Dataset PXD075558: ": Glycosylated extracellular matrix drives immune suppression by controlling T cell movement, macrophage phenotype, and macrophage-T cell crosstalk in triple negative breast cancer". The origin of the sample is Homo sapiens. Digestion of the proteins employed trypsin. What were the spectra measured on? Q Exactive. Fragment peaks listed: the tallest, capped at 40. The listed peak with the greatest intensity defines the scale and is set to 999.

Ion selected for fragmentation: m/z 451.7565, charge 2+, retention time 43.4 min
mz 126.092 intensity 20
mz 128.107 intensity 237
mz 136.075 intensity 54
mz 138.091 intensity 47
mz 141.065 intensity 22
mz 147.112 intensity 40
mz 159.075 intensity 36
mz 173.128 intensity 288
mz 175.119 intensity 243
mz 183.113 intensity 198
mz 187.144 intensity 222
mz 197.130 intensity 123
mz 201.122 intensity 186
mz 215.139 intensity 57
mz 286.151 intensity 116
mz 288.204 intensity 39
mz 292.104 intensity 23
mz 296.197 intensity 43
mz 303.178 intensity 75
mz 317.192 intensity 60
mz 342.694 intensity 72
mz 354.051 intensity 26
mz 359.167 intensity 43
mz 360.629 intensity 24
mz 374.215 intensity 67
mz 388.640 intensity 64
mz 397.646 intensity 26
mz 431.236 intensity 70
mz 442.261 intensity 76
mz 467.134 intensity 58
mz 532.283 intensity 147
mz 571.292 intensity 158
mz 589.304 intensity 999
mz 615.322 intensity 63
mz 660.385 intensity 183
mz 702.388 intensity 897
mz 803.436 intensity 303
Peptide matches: {"VTLGTQQR": "99%"}
Theoretical neutral mass: 901.4981 Da | Matched intensity: 76% | Protein match: Schlafen family member 5 (SLFN5, Q08AF3) | Residues: 21-28 | Measured neutral mass: 901.498 Da
Marked peaks:
m/z 141.065: int(GT-H2O)
m/z 159.075: int(GT)
m/z 173.128: a2
m/z 175.119: y1
m/z 183.113: b2-H2O
m/z 187.144: int(TL-CO)
m/z 201.122: b2
m/z 215.139: int(TL)
m/z 286.151: y2-NH3
m/z 296.197: b3-H2O
m/z 303.178: y2
m/z 342.694: y6-H2O^2
m/z 431.236: y3
m/z 532.283: y4
m/z 571.292: y5-H2O
m/z 589.304: y5
m/z 702.388: y6
m/z 803.436: y7